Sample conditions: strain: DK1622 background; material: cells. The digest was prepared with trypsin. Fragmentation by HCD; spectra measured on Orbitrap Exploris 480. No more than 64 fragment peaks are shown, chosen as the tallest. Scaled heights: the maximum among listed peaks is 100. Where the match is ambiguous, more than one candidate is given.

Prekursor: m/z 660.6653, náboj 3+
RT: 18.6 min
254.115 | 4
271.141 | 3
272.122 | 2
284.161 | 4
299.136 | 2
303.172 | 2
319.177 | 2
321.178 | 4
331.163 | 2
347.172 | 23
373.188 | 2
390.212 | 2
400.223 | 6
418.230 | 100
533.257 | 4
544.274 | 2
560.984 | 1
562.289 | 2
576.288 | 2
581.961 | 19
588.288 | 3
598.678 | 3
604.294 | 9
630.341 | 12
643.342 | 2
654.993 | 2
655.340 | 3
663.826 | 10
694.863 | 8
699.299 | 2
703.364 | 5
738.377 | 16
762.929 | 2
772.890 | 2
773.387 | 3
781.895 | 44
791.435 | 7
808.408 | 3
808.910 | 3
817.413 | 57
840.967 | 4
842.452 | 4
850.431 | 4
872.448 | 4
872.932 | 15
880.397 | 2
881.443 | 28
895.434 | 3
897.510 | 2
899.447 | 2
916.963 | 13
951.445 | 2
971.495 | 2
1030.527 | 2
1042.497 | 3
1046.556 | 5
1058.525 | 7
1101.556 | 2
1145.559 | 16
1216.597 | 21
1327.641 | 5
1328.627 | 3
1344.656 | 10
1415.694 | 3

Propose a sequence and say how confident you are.
FAQASSEGRPVFVADPSSK
Conf.: firm, 99%

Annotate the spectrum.
418.230 → y4
817.413 → y16++
881.443 → y17++
347.172 → b3
738.377 → y14++
872.932 → y17-NH3++
916.963 → y18++
630.341 → y12++
604.294 → y6
694.863 → y13++
400.223 → y4-H2O
703.364 → y7
1046.556 → y10
533.257 → y5
850.431 → y8
254.115 → int(PSS-H2O)
321.178 → y3
808.910 → y16-H2O++ 13C
271.141 → int(AQA)
773.387 → y15-NH3++
808.408 → y16-H2O++
272.122 → int(PSS)
319.177 → a3
654.993 → prec-NH3+++

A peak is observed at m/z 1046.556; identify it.
The peak at m/z 1046.556 is the ion y10, which here means the last 10 residues (PVFVADPSSK), charge 1+.

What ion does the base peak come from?
Peak at m/z 418.230, assigned y4: the last 4 residues (PSSK), charge 1+.